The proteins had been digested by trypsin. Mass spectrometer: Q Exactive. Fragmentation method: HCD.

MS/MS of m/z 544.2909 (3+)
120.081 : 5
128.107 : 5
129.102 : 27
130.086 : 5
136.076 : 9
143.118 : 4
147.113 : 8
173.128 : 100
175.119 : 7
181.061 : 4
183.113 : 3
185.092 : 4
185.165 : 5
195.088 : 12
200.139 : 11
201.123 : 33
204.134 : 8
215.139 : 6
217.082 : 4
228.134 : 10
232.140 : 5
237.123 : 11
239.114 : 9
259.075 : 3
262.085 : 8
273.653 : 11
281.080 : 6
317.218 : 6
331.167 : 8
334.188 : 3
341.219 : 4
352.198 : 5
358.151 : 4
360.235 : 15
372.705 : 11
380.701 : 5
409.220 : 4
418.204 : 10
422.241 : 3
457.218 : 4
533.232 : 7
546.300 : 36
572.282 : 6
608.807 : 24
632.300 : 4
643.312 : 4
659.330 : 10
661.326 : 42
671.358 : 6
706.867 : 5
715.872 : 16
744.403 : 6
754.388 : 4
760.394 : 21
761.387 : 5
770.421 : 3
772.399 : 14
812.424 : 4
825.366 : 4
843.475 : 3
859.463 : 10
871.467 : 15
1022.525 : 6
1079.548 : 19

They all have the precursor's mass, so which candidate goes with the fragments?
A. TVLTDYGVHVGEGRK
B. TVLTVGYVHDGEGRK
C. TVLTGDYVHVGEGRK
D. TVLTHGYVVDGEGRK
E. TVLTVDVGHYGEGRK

Candidate D. b and y ions matched: 8 for A, 10 for B, 8 for C, 17 for D and 8 for E.

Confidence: 0.99
Peak annotations: 129.102 is y1-H2O, 130.086 is y1-NH3, 136.076 is Y immonium, 147.113 is y1, 173.128 is a2, 183.113 is b2-H2O, 195.088 is HG internal, 201.123 is b2, 215.139 is LT internal, 239.114 is TH internal, 273.653 is y5++, 331.167 is y6++, 334.188 is LTH-H2O internal, 352.198 is LTH internal, 358.151 is HGY internal, 360.235 is y3, 380.701 is y7++, 409.220 is LTHG internal, 457.218 is HGYV internal, 546.300 is y5, 608.807 is y11++, 643.312 is y6-H2O, 659.330 is y12++, 661.326 is y6, 706.867 is y13-H2O++, 715.872 is y13++, 744.403 is a7, 754.388 is b7-H2O, 760.394 is y7, 772.399 is b7, 843.475 is a8, 859.463 is y8, 871.467 is b8, 1022.525 is y9, 1079.548 is y10